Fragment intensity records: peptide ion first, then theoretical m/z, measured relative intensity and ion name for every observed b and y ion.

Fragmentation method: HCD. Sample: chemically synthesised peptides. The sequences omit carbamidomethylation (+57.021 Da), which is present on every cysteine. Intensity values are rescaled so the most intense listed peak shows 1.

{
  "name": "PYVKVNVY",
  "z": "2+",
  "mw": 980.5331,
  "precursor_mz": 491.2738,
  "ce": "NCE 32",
  "peakList": [[182.081, 1.00, "y_1"], [261.123, 0.55, "b_2"], [281.150, 0.18, "y_2"], [351.203, 0.10, "b_6++"], [360.192, 0.26, "b_3"], [400.737, 0.10, "b_7++"], [494.261, 0.03, "y_4"], [587.355, 0.19, "b_5"], [622.356, 0.27, "y_5"], [701.398, 0.32, "b_6"], [721.424, 0.43, "y_6"], [800.466, 0.21, "b_7"], [884.488, 0.27, "y_7"]]
}

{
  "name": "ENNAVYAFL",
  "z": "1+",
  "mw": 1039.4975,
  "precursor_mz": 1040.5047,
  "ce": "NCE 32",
  "peakList": [[244.093, 0.28, "b_2"], [279.170, 0.26, "y_2"], [350.207, 0.02, "y_3"], [358.136, 0.52, "b_3"], [429.173, 1.00, "b_4"], [528.241, 0.24, "b_5"], [691.305, 0.09, "b_6"], [762.342, 0.08, "b_7"], [909.410, 0.03, "b_8"]]
}

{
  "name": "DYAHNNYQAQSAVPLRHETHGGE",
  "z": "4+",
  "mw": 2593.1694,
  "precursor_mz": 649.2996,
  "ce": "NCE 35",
  "peakList": [[148.060, 0.21, "y_1"], [205.082, 0.04, "y_2"], [262.103, 0.05, "y_3"], [279.098, 0.14, "b_2"], [350.135, 0.03, "b_3"], [358.143, 0.04, "b_6++"], [378.188, 0.05, "y_10+++"], [399.162, 0.35, "y_4"], [439.675, 0.25, "b_7++"], [461.710, 0.01, "y_8++"], [487.194, 0.16, "b_4"], [500.210, 0.19, "y_5"], [503.704, 0.10, "b_8++"], [518.252, 0.02, "y_9++"], [539.223, 0.08, "b_9++"], [566.778, 1.00, "y_10++"], [601.237, 0.17, "b_5"], [616.313, 0.23, "y_11++"], [629.253, 0.05, "y_6"], [651.831, 0.18, "y_12++"], [665.321, 0.02, "y_18+++"], [695.347, 0.57, "y_13++"], [715.279, 0.59, "b_6"], [759.376, 0.16, "y_14++"], [766.311, 0.06, "y_7"], [778.365, 0.03, "b_20+++"], [794.895, 0.29, "y_15++"], [858.924, 0.03, "y_16++"], [878.343, 0.29, "b_7"], [922.413, 0.03, "y_8"], [1006.401, 0.10, "b_8"], [1035.497, 0.03, "y_9"], [1054.499, 0.01, "y_19++"], [1077.438, 0.05, "b_9"], [1132.549, 0.41, "y_10"], [1231.618, 0.03, "y_11"], [1302.655, 0.02, "y_12"]]
}

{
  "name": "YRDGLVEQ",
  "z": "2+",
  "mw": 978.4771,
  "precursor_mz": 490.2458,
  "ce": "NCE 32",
  "peakList": [[147.076, 0.87, "y_1"], [276.119, 0.09, "y_2"], [320.172, 0.06, "b_2"], [435.199, 0.05, "b_3"], [492.220, 0.08, "b_4"], [605.304, 0.79, "b_5"], [704.373, 1.00, "b_6"], [833.415, 0.95, "b_7"]]
}

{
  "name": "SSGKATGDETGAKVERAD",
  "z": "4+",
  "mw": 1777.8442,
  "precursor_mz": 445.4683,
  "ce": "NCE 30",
  "peakList": [[134.045, 0.18, "y_1"], [175.071, 0.23, "b_2"], [205.082, 0.11, "y_2"], [316.170, 0.02, "y_9+++"], [352.664, 0.02, "b_8++"], [359.198, 0.16, "y_6++"], [360.188, 0.02, "b_4"], [361.183, 0.09, "y_3"], [394.717, 0.09, "y_7++"], [423.227, 0.50, "y_8++"], [431.225, 0.07, "b_5"], [473.751, 0.72, "y_9++"], [490.226, 0.29, "y_4"], [516.594, 0.15, "y_15+++"], [532.273, 0.05, "b_6"], [535.601, 0.44, "y_16+++"], [538.273, 0.38, "y_10++"], [564.611, 0.65, "y_17+++"], [589.294, 0.59, "y_5"], [595.786, 0.23, "y_11++"], [624.297, 0.54, "y_12++"], [674.821, 0.55, "y_13++"], [710.339, 1.00, "y_14++"], [717.389, 0.18, "y_6"], [788.426, 0.06, "y_7"], [845.448, 0.16, "y_8"], [946.495, 0.07, "y_9"]]
}

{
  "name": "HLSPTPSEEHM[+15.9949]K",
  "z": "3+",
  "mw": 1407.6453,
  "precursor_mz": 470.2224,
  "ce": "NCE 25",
  "peakList": [[147.113, 0.02, "y_1"], [216.107, 0.02, "y_3++"], [218.121, 0.05, "b_4++"], [251.150, 0.29, "b_2"], [268.645, 0.08, "b_5++"], [280.628, 0.02, "y_4++"], [294.148, 0.07, "y_2"], [317.171, 0.02, "b_6++"], [338.182, 0.21, "b_3"], [345.150, 0.02, "y_5++"], [360.687, 0.02, "b_7++"], [431.207, 0.07, "y_3"], [435.235, 0.04, "b_4"], [437.192, 1.00, "y_7++"], [487.716, 0.03, "y_8++"], [536.242, 0.07, "y_9++"], [536.283, 0.52, "b_5"], [558.259, 0.04, "b_10++"], [560.250, 0.08, "y_4"], [579.758, 0.22, "y_10++"], [631.777, 0.02, "b_11++"], [636.300, 0.04, "y_11++"], [689.292, 0.10, "y_5"], [720.367, 0.02, "b_7"], [776.324, 0.20, "y_6"], [849.410, 0.02, "b_8"], [873.377, 0.35, "y_7"], [978.453, 0.02, "b_9"]]
}

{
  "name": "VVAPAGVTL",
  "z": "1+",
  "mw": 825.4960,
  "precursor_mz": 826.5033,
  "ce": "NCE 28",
  "peakList": [[199.144, 0.04, "b_2"], [233.150, 0.04, "y_2"], [270.181, 0.05, "b_3"], [367.234, 0.03, "b_4"], [389.239, 0.01, "y_4"], [438.271, 0.04, "b_5"], [460.277, 0.01, "y_5"], [495.293, 0.29, "b_6"], [557.329, 1.00, "y_6"], [594.361, 0.30, "b_7"], [628.366, 0.35, "y_7"], [695.409, 0.06, "b_8"]]
}

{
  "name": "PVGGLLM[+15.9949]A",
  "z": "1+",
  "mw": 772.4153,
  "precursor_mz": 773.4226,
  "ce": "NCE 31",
  "peakList": [[197.128, 0.19, "b_2"], [237.090, 0.40, "y_2"], [254.150, 0.10, "b_3"], [311.171, 0.45, "b_4"], [350.174, 0.27, "y_3"], [424.255, 1.00, "b_5"], [463.258, 0.03, "y_4"], [537.340, 0.58, "b_6"], [577.301, 0.12, "y_6"], [676.370, 0.02, "y_7"], [684.375, 0.09, "b_7"]]
}

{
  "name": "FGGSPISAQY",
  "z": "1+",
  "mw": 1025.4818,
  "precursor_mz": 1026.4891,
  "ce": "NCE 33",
  "peakList": [[182.081, 0.04, "y_1"], [205.097, 0.10, "b_2"], [262.119, 0.17, "b_3"], [310.140, 0.30, "y_2"], [349.151, 0.56, "b_4"], [381.177, 0.04, "y_3"], [446.203, 0.58, "b_5"], [468.209, 0.15, "y_4"], [559.287, 0.55, "b_6"], [646.320, 0.15, "b_7"], [678.346, 1.00, "y_6"], [717.357, 0.25, "b_8"], [845.415, 0.15, "b_9"]]
}

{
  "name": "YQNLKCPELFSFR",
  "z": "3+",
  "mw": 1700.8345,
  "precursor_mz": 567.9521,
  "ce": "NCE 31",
  "peakList": [[175.119, 0.14, "y_1"], [278.648, 0.04, "y_4++"], [292.129, 0.55, "b_2"], [322.187, 0.06, "y_2"], [335.190, 0.01, "y_5++"], [404.195, 0.03, "b_6++"], [406.172, 0.15, "b_3"], [409.219, 0.38, "y_3"], [448.237, 0.19, "y_7++"], [517.242, 0.13, "b_8++"], [519.256, 0.12, "b_4"], [528.253, 0.13, "y_8++"], [556.288, 1.00, "y_4"], [573.784, 0.02, "b_9++"], [592.300, 0.31, "y_9++"], [647.351, 0.03, "b_5"], [648.842, 0.09, "y_10++"], [669.372, 0.66, "y_5"], [705.864, 0.57, "y_11++"], [769.893, 0.13, "y_12++"], [798.414, 0.15, "y_6"], [807.382, 0.14, "b_6"], [895.467, 0.91, "y_7"], [1033.477, 0.08, "b_8"], [1055.498, 0.54, "y_8"], [1183.593, 0.09, "y_9"]]
}

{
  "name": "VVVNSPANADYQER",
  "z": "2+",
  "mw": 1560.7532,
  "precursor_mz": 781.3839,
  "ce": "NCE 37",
  "peakList": [[175.119, 0.19, "y_1"], [199.144, 0.86, "b_2"], [298.213, 0.08, "b_3"], [304.162, 0.06, "y_2"], [412.255, 0.02, "b_4"], [432.220, 0.07, "y_3"], [499.287, 0.02, "b_5"], [532.244, 0.12, "y_9++"], [575.760, 0.02, "y_10++"], [595.283, 0.67, "y_4"], [710.310, 0.22, "y_5"], [781.348, 0.22, "y_6"], [895.390, 0.32, "y_7"], [966.428, 0.27, "y_8"], [1063.480, 1.00, "y_9"], [1150.512, 0.31, "y_10"], [1264.555, 0.39, "y_11"], [1363.624, 0.18, "y_12"]]
}